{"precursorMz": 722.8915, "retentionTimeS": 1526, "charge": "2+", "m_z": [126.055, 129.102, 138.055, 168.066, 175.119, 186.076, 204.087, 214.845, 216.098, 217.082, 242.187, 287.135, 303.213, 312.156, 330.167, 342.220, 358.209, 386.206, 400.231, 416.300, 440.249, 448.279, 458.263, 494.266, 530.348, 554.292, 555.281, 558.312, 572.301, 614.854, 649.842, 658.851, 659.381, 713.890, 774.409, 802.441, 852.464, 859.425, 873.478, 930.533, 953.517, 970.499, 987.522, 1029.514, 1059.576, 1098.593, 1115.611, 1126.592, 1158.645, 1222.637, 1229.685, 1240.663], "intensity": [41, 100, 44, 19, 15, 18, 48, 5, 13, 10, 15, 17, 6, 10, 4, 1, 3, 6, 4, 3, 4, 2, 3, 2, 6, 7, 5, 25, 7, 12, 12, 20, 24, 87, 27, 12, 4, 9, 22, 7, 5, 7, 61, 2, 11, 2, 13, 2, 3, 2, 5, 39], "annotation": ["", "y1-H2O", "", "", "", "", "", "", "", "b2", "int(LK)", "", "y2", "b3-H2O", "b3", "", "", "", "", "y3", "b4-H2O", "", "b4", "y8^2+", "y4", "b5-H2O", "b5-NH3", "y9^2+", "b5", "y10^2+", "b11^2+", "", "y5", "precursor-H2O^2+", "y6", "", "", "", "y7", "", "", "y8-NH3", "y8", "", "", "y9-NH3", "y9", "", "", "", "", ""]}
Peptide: ESLKNVDENIRK [99%]
Mods: none
Theoretical neutral mass: 1443.7682 Da
Error: +0.2 ppm
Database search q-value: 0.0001
Protein: Pinin (Pnn, O35691)
Location: 17-28
Order not fixed by the main ion series: E1-S2

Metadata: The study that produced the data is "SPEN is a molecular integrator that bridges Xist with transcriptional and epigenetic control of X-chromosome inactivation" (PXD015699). Species of origin: Mus musculus. Digest: trypsin. Precursors were fragmented using HCD; instrument: Q Exactive HF-X.